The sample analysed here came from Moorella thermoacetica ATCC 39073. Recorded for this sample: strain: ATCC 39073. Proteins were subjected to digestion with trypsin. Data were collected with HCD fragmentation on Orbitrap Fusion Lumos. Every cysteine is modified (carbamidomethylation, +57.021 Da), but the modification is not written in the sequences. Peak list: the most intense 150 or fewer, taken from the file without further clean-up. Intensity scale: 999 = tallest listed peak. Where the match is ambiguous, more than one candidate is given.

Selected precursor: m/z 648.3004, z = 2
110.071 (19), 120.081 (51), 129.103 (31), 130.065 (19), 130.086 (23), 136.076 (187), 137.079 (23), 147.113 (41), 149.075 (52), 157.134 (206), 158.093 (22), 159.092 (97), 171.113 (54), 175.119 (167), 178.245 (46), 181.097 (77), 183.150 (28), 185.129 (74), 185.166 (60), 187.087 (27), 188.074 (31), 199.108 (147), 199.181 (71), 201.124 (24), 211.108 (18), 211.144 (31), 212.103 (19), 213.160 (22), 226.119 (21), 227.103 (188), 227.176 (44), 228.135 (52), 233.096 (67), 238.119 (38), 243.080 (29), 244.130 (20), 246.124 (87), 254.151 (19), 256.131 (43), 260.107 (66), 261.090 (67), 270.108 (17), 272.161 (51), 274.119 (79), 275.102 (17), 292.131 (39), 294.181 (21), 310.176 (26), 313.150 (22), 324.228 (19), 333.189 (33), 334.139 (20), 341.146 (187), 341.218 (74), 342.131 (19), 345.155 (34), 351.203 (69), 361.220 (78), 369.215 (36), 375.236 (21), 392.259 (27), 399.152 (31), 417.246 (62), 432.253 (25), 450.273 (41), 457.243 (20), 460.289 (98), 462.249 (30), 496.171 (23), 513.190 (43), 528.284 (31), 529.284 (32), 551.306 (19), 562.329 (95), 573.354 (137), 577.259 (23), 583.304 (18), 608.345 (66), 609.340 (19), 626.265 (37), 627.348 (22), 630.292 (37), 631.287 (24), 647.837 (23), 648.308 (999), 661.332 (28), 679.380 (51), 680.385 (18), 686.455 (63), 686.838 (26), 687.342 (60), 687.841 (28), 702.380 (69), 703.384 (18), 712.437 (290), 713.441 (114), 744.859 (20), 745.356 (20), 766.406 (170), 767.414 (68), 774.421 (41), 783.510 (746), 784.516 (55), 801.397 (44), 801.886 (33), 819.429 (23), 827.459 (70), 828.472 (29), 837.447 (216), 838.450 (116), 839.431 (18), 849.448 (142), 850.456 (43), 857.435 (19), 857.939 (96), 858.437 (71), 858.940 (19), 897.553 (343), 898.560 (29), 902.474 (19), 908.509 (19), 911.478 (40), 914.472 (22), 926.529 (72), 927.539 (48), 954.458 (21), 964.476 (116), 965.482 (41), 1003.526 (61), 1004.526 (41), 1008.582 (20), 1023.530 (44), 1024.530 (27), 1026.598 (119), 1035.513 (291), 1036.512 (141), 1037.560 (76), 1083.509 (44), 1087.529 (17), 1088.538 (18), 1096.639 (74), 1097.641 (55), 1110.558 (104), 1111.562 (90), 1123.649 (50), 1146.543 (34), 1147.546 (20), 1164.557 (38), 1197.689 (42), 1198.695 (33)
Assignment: MQ[Deamidated]ADFEGVLER
P(correct): 0.99
Intensity explained: 14%; Bond coverage: 7 of 10; Precursor neutral mass: 1294.586 Da; Order not fixed by the main ion series: E6-V8, L9-E10
Fragment assignments:
m/z 1035.513: y9
m/z 175.119: y1
m/z 849.448: y7
m/z 1036.512: y9 isotope
m/z 964.476: y8
m/z 702.380: y6
m/z 233.096: a2
m/z 261.090: b2
m/z 417.246: y3
m/z 120.081: immonium F
m/z 850.456: y7 isotope
m/z 965.482: y8 isotope
m/z 1164.557: y10
m/z 1146.543: y10-H2O
m/z 243.080: b2-H2O
m/z 158.093: y1-NH3
m/z 1147.546: y10-H2O isotope
m/z 703.384: y6 isotope